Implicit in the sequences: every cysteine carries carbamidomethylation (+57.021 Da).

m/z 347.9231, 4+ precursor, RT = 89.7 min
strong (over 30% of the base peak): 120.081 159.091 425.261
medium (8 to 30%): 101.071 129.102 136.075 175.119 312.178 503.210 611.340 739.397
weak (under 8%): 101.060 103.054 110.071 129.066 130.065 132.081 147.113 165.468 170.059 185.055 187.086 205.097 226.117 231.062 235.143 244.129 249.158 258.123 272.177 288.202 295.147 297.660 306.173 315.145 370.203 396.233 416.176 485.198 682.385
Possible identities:
- KN[Deamidated]DGSFGAWLHR - 98%
Modified residues: deamidation on N2 | Calculated monoisotopic mass: 1387.6633 Da | Mass error: -0.0 ppm
Peaks accounted for: {"y1": 175.119, "y2": 312.178, "y3": 425.261, "y4": 611.340, "y4²⁺": 306.173, "y5": 682.385, "y6": 739.397, "y6²⁺": 370.203, "b2": 244.129, "b4": 416.176, "b5": 503.210, "y2-NH3": 295.147, "y4-NH3²⁺": 297.660, "b2-H2O": 226.117, "b5-H2O": 485.198, "internal GA-CO": 101.071, "internal GA": 129.066, "internal FG": 205.097, "internal N[Deamidated]D": 231.062, "internal AW": 258.123, "internal GAW": 315.145, "imm H": 110.071, "imm F": 120.081, "imm W": 159.091}

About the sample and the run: Protease: trypsin. Instrument | Q Exactive Plus.